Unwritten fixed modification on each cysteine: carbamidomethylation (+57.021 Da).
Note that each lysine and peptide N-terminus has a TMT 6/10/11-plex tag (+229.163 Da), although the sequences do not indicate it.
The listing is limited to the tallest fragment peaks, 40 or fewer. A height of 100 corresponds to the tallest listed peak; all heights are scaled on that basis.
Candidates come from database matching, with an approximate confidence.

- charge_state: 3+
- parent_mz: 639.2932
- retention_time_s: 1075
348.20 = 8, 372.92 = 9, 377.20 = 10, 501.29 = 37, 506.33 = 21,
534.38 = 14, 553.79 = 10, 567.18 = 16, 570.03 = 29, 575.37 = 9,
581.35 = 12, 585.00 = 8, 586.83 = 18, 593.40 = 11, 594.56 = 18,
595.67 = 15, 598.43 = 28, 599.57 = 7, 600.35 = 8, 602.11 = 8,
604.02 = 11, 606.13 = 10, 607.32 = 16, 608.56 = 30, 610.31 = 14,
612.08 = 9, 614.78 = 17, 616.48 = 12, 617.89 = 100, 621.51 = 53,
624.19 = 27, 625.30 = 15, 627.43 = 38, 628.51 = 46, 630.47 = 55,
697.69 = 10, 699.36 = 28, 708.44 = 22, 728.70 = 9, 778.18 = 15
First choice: GVDPPPCDAGTDQDSR (0.90)
Elemental formula: C74[13C]4H123N22[15N]O31S | Monoisotopic mass: 1914.8581 Da | Precursor mass error: -0.2 ppm | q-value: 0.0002 | Protein: Transmembrane 7 superfamily member 3 (TM7SF3, Q9NS93) | Taxon: Homo sapiens | Measured neutral mass: 1914.858 Da | Order not shown by the fragments: G1-D3, P6-D8, G10-Q13, D14-R16
Explained peaks: {"b3": 501.29, "b9 2+": 570.03, "b4 or b10 2+": 598.43, "y13 2+": 708.44, "y7": 778.18, "b8 2+": 534.38, "y3": 377.20, "b5 2+": 348.20}

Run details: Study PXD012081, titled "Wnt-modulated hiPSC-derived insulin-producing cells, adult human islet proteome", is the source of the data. Organism(s): Homo sapiens. Experimental condition: run type: fraction series; material: hiPSC-derived pancreatic endocrine cells and adult pancreatic islets (mixed in TMT pool); extract: basic pH reversed-phase peptide fraction. Protease used: trypsin. The fragmentation method was CID, and the measurements were made on Orbitrap Fusion. Fragment masses are of low resolution, good to about 0.5 m/z.